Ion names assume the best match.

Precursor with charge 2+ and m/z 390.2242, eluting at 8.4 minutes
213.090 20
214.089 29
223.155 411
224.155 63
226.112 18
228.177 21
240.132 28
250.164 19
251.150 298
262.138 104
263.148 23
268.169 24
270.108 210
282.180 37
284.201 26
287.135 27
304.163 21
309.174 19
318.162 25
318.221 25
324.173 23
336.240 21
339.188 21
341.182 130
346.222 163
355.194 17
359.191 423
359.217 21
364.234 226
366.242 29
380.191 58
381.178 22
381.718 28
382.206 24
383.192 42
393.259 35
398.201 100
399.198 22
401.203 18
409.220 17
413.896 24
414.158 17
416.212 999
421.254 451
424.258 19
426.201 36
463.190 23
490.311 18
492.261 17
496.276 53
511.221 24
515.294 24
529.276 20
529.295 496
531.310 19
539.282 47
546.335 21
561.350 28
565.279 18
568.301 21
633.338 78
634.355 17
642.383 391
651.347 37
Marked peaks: y2 at 262.14, y3 at 359.19, y4 at 416.21, y5 at 529.30, y6 at 642.38, b2 at 251.15, b3 at 364.23, b4 at 421.25, b6 at 633.34, y3-18 at 341.18, y4-18 at 398.20, b3-18 at 346.22, a2 at 223.16, a3 at 336.24, a4 at 393.26, internal GPD at 270.11, internal IGPD at 383.19
Putative IDs: {"HIIGPDK": 0.99}
Formula: C35H58N10O10
Theoretical neutral mass: 778.4337 Da
Intensity explained: 79%
Bonds covered: 6 of 6
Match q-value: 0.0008

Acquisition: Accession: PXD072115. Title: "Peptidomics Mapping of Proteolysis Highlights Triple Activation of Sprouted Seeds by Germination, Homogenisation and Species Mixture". Acquisition was done on timsTOF Pro.